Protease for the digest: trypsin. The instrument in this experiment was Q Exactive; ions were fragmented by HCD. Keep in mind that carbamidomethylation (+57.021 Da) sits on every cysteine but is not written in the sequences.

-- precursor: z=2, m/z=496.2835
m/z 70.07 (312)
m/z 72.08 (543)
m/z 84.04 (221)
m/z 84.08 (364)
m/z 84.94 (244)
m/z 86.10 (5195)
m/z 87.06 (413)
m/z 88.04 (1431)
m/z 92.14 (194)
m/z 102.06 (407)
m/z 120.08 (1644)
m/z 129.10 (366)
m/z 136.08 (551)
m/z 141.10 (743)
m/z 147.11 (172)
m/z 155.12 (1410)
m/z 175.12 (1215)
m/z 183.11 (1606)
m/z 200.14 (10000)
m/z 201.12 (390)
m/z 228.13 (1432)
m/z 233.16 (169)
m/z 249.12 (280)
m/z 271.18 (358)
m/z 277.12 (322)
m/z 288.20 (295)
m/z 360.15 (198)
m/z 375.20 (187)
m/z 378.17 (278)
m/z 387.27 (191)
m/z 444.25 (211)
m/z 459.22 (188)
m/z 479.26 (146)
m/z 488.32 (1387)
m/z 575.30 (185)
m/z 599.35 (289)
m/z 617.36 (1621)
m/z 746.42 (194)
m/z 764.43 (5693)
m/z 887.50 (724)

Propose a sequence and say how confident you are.
NIFETVIR
Confidence: high, 99%
Other candidates: none

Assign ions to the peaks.
72.08 -> V immonium | 84.04 -> E-H2O immonium | 86.10 -> L/I immonium | 87.06 -> a1 | 102.06 -> E immonium | 120.08 -> F immonium | 175.12 -> y1 | 183.11 -> int TV-H2O | 200.14 -> a2 | 201.12 -> int TV | 228.13 -> b2 | 249.12 -> int FE-CO | 271.18 -> y2-NH3 | 277.12 -> int FE | 288.20 -> y2 | 360.15 -> int FET-H2O | 375.20 -> b3 | 378.17 -> int FET | 387.27 -> y3 | 488.32 -> y4 | 599.35 -> y5-H2O | 617.36 -> y5 | 746.42 -> y6-H2O | 764.43 -> y6